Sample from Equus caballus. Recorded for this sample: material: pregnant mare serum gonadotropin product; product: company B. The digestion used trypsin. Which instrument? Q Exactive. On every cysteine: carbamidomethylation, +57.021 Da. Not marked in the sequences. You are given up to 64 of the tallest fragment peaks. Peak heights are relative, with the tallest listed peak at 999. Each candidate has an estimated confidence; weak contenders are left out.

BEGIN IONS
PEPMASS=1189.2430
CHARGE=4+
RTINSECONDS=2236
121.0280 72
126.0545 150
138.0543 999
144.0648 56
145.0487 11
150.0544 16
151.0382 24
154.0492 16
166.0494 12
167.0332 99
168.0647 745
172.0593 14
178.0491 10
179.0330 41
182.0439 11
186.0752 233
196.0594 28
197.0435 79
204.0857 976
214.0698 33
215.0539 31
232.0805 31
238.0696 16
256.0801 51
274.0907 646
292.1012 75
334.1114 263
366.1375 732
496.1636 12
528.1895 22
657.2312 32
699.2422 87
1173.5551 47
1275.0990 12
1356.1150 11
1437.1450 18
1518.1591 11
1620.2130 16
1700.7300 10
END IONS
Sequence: not identified
Neutral mass: 4752.943 Da